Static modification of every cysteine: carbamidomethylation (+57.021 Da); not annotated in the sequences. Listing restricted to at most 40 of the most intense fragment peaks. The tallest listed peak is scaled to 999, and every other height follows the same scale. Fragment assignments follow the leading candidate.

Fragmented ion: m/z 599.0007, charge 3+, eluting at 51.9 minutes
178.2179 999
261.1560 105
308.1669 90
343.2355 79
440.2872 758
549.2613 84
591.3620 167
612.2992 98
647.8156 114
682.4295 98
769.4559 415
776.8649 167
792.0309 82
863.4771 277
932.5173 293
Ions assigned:
343.2355 → y3 +PVK
440.2872 → y4 +P
682.4295 → y5 +K[+114.0429]
769.4559 → y6 +S
932.5173 → y7 +Y
308.1669 → b3 +LGH
591.3620 → b6 +GLL
863.4771 → b9 +SGQ
Suggested sequence: LGHGLLSGQYSK[+114.0429]PPVK (90%)
Calculated mass: 1793.9788 Da | Matched intensity: 57% | Cleavages seen: 7 of 15 | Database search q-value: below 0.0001 | Protein's organism: Homo sapiens | Stretches of unproven order: L1-H3, G4-L6, S7-Q9, P14-K16

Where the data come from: Species: Homo sapiens. Conditions of this sample: strain: HEK293T; material: cells; genotype: mysterin RING finger mutant (H4014N) overexpression; extract: K-ε-GG ubiquitin remnant peptide enrichment. The digesting enzyme was trypsin. Data were collected with HCD fragmentation on Orbitrap Fusion Lumos.